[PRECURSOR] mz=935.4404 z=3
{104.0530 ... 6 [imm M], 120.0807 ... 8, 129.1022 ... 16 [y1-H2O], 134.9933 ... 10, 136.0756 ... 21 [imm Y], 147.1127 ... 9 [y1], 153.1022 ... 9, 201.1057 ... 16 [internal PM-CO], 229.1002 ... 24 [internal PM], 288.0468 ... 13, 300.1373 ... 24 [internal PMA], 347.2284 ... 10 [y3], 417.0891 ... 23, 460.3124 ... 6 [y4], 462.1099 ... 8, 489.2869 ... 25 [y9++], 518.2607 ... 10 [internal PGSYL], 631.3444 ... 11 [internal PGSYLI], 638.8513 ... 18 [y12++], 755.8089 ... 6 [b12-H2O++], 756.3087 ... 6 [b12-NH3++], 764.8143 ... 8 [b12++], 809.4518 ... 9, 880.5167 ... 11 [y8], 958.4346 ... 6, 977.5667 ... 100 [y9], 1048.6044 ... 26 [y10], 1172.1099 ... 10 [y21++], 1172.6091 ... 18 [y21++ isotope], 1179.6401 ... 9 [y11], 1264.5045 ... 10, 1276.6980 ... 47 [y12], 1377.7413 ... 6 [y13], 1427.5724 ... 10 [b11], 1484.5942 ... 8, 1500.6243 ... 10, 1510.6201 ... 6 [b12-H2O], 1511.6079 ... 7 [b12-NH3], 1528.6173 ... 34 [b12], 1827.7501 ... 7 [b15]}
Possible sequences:
- [+43.0058]-Q[+0.9840]EC[+57.0215]PEGYRVTYTPMAPGSYLISIK | good
Modified residues: carbamylation on the N-terminus, deamidation on Q1 and carbamidomethylation on C3
Precursor error: -7.2 ppm
Backbone bonds with an ion: 10 of 23
Protein match: Filamin-A (FLNA, P21333)
Protein positions: 2477-2500
Organism: Homo sapiens
Measured neutral mass: 2803.299 Da
Residues whose order the peaks leave open: Q1-C3, P4-Y11, G17-L20, S22-I23

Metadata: The analysed material came from Homo sapiens. The sample: run type: fraction series; material: ureter tissue; clinical group: healthy; extract: whole tissue protein extract, OFFGel isoelectric focusing prefractionation, tryptic digest; method: Q Exactive, 120 min reversed-phase gradient, DDA; fraction: OFFGel fraction 5. Peptides were fragmented with HCD.